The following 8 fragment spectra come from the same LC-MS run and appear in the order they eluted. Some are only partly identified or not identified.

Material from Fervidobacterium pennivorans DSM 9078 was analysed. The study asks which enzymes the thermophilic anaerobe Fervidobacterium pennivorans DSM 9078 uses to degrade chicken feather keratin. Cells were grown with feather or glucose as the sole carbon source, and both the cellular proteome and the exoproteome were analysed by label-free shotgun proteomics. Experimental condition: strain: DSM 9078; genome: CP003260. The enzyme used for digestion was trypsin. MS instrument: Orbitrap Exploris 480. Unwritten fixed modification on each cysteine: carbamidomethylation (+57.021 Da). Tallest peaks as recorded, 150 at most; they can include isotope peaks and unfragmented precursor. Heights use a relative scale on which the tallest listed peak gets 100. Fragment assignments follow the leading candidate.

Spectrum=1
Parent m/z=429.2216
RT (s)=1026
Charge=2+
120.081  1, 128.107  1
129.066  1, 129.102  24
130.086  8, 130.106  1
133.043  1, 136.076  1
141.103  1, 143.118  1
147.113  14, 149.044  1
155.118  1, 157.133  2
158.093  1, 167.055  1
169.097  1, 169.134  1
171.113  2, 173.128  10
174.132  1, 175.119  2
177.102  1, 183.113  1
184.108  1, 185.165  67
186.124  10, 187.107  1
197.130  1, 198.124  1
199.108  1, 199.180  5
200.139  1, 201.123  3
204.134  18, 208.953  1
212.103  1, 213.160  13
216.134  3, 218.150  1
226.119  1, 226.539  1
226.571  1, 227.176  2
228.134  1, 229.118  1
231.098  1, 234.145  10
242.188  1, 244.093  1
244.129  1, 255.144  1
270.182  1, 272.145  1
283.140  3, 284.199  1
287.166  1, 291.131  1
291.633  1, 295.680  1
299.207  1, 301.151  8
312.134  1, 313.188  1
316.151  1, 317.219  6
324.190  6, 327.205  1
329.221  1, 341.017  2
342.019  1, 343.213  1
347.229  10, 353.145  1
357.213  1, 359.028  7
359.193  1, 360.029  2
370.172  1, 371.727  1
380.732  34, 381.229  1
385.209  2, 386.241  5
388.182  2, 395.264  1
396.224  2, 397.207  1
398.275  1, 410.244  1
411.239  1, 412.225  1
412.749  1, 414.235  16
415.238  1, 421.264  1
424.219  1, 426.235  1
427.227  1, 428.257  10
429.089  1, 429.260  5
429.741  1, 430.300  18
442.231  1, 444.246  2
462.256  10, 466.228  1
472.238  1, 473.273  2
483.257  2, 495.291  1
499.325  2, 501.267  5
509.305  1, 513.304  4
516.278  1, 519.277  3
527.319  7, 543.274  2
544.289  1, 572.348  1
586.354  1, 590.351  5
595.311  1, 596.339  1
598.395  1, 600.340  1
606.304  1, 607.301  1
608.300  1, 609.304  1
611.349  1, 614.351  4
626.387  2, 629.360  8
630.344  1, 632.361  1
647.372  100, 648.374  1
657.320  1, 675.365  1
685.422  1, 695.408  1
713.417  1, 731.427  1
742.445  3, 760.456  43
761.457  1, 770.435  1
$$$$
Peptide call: no reliable match
Precursor neutral mass: 856.429 Da

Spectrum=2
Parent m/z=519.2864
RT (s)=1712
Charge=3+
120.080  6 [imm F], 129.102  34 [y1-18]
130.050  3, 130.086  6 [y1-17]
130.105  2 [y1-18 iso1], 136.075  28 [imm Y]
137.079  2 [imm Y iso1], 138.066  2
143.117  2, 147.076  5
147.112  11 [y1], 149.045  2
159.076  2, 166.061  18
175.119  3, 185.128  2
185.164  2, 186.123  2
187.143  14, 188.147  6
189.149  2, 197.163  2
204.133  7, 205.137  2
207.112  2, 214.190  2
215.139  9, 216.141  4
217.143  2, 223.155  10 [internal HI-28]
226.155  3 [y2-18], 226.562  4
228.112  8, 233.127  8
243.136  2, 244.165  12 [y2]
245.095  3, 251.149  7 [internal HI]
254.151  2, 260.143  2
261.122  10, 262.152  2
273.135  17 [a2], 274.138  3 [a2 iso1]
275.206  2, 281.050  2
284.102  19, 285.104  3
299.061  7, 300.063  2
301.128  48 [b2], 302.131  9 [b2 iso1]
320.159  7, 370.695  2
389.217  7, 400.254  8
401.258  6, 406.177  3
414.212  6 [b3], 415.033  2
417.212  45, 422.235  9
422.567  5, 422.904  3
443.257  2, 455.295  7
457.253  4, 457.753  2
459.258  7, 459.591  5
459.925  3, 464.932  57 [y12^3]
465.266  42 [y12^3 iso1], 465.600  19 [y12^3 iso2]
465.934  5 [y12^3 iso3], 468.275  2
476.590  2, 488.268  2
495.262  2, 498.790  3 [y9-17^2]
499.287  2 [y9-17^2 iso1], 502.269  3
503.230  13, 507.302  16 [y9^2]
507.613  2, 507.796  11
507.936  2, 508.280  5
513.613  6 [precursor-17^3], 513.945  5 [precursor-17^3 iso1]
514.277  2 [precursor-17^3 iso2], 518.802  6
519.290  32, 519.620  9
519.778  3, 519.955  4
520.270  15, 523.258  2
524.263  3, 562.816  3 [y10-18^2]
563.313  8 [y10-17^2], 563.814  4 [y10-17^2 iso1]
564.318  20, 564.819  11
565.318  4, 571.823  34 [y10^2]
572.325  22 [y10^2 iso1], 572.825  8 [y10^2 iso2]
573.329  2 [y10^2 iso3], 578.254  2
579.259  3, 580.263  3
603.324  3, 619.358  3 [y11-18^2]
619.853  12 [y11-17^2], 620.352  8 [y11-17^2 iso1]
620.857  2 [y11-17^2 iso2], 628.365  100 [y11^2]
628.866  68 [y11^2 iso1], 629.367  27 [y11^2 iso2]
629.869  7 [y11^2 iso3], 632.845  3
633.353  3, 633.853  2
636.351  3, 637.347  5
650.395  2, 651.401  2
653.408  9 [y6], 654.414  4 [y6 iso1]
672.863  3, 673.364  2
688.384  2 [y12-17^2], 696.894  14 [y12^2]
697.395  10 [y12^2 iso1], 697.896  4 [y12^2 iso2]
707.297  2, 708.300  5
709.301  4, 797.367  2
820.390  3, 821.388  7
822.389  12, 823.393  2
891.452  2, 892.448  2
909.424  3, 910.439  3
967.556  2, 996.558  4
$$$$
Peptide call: YHIEGFRPGRVPK (confidence 0.95)
Molecular formula: C72H110N22O17
Theoretical neutral mass: 1554.8419 Da
Mass error: -2.9 ppm
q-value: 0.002
Precursor neutral mass: 1554.837 Da

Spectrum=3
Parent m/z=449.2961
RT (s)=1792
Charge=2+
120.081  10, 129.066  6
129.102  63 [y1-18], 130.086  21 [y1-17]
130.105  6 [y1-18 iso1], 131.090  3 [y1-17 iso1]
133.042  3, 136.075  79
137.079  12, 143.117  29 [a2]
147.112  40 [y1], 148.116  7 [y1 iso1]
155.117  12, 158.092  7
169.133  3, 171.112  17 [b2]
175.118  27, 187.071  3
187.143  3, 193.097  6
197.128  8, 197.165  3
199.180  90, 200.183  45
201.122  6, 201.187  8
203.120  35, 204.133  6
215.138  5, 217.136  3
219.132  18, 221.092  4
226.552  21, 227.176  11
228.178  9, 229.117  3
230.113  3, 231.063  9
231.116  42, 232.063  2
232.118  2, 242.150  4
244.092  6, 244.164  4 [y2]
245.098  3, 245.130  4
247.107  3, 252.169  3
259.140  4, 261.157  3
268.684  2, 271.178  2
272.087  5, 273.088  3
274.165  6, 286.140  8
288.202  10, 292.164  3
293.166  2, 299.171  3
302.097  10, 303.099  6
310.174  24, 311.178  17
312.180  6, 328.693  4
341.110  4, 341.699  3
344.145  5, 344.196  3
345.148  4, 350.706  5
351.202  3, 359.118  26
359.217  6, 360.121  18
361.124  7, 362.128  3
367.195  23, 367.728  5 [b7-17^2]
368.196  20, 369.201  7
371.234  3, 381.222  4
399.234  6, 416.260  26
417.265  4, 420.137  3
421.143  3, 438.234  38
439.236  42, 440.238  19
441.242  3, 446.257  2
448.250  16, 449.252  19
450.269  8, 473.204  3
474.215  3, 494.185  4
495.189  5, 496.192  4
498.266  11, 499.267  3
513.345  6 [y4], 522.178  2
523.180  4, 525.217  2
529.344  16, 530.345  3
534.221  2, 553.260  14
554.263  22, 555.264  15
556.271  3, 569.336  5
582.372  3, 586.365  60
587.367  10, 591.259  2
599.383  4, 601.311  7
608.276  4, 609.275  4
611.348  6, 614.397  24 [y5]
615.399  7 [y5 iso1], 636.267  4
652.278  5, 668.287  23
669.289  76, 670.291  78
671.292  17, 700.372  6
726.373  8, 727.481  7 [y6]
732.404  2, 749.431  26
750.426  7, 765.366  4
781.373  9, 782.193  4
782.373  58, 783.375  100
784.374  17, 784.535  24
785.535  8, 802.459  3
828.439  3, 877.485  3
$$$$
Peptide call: IGITIRPK (confidence 0.55); or another sequence or form (confidence 0.45)
Precursor neutral mass: 896.578 Da
Likely interfering peptide: KKLTQYGLQLR [z=3] - 175.12 is y1 | 288.20 is y2 | 416.26 is y3 | 529.34 is y4 | 586.37 is y5 | 599.38 is b5 | 749.43 is y6 | 877.49 is y7

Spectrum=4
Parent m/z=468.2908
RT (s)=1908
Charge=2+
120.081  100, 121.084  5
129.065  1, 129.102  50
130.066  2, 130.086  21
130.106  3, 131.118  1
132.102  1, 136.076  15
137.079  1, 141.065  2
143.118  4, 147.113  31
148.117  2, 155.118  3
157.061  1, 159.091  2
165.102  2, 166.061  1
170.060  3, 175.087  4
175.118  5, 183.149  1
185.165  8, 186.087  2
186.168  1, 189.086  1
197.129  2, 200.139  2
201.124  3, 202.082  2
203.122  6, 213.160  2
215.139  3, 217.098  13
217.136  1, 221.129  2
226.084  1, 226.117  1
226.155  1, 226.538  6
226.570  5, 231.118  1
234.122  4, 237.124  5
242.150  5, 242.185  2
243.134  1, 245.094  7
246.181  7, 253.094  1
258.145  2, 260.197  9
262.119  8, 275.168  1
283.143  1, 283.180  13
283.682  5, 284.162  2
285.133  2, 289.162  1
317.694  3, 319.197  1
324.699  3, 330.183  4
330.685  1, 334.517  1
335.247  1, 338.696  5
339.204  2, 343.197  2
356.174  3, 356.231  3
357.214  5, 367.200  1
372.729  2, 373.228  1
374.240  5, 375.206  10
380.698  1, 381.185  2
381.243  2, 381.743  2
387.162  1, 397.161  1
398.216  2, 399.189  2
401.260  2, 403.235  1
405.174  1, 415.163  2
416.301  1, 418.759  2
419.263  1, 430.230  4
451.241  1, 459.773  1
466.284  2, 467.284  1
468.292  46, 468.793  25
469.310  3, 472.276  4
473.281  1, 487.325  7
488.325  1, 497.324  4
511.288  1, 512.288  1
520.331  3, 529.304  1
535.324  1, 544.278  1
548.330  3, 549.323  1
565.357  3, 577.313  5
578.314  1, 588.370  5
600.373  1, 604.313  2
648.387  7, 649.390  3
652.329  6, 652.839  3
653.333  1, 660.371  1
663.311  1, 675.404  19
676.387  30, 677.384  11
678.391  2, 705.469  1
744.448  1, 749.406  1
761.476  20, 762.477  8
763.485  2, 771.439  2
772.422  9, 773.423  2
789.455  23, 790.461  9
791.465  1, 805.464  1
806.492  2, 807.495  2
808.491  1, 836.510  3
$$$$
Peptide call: unassigned
Precursor neutral mass: 934.567 Da

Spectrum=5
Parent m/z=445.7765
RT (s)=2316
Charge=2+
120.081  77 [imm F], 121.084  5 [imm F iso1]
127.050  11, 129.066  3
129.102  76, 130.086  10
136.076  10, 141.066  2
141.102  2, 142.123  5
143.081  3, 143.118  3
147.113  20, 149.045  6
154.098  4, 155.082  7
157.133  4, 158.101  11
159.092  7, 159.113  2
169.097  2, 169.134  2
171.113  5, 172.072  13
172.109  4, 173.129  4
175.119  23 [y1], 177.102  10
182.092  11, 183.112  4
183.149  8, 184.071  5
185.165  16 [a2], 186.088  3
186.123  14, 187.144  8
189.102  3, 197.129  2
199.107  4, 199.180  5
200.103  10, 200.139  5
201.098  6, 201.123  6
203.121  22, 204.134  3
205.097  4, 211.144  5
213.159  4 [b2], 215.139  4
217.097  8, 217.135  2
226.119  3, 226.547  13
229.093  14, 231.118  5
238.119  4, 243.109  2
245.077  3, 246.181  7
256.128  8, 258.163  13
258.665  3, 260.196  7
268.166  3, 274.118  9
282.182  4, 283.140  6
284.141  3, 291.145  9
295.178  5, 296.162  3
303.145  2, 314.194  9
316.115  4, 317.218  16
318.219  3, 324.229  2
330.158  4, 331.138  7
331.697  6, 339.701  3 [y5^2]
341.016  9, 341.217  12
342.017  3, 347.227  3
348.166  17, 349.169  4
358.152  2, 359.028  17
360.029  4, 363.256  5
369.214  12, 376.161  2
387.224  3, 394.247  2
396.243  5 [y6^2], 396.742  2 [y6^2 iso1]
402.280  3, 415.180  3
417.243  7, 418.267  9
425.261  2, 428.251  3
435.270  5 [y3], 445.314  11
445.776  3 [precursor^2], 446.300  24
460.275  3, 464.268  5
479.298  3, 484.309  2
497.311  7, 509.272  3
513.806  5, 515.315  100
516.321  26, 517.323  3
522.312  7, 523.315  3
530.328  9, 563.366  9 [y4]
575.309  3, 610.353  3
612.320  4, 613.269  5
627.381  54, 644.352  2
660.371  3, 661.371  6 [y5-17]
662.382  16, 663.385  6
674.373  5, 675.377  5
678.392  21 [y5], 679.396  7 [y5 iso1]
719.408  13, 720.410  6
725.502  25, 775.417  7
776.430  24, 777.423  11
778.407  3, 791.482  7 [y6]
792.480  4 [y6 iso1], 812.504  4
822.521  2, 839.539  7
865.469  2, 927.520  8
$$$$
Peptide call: VLDKFLR (confidence 0.70); or another sequence or form (confidence 0.30)
Precursor neutral mass: 889.538 Da
Likely interfering peptide: GGGGFPTGLK [z=2] - 147.11 is y1 | 172.07 is b3 | 229.09 is b4 | 260.20 is y2 | 317.22 is y3 | 376.16 is b5 | 418.27 is y4 | 515.32 is y5 | 662.38 is y6 | 719.41 is y7 | 776.43 is y8

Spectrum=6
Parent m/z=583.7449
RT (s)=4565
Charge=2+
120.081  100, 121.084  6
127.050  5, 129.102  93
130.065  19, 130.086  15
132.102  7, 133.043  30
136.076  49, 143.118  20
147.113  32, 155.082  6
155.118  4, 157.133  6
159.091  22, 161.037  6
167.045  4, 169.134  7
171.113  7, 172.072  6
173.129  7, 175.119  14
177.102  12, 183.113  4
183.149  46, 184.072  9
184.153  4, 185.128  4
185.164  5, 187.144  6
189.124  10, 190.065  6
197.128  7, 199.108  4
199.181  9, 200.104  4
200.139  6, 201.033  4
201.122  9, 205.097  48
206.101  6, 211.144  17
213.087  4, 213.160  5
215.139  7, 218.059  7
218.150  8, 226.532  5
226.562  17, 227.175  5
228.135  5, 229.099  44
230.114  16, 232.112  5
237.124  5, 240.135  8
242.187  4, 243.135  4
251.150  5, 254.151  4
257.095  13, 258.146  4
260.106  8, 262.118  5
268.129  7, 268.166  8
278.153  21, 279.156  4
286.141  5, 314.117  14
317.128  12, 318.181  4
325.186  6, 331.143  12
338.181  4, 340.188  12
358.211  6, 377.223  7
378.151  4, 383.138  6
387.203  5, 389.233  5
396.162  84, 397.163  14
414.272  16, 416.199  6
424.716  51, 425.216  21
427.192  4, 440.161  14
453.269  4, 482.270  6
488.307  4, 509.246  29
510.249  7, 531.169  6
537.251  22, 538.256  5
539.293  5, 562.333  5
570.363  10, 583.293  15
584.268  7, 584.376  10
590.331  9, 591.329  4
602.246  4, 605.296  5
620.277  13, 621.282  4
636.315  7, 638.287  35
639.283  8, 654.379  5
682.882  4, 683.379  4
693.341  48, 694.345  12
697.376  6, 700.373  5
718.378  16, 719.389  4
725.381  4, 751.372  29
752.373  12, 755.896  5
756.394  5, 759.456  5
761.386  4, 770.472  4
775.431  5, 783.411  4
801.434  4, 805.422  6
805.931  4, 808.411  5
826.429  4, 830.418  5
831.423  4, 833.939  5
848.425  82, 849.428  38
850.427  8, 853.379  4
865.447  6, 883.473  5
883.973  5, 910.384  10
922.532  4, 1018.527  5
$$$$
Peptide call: unidentified
Precursor neutral mass: 1165.475 Da

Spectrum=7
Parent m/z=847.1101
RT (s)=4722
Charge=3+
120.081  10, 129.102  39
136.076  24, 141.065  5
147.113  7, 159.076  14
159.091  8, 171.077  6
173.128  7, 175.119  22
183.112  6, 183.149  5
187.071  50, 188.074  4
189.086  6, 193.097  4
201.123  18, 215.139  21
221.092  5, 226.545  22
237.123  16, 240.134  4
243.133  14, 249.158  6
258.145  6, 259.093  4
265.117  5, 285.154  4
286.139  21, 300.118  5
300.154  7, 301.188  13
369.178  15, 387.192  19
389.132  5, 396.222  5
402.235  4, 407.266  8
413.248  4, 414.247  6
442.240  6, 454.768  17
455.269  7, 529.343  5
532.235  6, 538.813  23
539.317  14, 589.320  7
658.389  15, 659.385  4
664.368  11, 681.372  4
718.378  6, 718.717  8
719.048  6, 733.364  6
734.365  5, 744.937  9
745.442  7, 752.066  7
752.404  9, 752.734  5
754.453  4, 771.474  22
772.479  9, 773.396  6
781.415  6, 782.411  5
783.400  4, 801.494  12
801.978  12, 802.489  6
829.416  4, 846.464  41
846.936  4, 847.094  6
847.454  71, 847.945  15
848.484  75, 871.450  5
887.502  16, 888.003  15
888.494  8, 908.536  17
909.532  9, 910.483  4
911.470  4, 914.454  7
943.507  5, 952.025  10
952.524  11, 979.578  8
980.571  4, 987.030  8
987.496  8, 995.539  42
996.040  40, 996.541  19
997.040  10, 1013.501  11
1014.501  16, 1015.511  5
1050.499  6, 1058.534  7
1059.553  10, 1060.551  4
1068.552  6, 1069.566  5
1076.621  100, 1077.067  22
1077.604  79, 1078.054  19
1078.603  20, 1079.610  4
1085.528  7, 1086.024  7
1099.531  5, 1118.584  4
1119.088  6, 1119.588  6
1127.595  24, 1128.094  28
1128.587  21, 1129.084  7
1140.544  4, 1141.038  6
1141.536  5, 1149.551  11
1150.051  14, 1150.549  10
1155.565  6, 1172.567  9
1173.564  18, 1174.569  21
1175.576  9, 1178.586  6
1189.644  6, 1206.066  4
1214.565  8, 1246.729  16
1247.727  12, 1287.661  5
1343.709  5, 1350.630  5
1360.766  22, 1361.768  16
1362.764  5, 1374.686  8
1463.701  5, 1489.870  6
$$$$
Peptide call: unassigned
Precursor neutral mass: 2538.308 Da

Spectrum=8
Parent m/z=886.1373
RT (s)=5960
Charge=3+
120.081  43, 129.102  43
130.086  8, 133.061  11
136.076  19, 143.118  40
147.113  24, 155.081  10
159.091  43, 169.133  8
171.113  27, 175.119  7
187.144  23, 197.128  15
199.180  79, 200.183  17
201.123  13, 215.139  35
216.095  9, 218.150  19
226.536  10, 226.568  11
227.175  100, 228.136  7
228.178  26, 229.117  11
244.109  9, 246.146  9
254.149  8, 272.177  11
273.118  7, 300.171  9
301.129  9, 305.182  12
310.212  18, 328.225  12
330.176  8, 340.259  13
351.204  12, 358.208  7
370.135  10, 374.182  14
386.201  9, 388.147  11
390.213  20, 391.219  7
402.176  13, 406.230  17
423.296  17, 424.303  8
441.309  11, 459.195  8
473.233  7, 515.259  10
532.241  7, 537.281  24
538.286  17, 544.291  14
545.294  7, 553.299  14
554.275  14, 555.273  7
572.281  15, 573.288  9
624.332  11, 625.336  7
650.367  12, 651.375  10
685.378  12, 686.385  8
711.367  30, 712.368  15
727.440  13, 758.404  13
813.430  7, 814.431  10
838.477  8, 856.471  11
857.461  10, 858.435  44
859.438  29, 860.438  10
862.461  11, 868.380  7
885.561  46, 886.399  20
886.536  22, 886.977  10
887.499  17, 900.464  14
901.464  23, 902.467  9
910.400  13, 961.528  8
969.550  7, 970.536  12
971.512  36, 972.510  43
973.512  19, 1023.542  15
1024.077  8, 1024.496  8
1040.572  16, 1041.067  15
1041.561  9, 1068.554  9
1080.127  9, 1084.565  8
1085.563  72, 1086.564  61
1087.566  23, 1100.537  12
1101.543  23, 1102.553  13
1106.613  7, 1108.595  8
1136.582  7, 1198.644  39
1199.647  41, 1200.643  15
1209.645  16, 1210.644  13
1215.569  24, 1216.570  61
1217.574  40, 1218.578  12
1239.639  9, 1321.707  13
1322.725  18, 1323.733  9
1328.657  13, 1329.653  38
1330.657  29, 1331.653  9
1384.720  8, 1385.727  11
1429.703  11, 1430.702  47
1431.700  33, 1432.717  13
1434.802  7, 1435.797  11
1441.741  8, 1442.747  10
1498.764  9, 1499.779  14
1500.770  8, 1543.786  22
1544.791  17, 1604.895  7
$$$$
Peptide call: unassigned
Precursor neutral mass: 2655.390 Da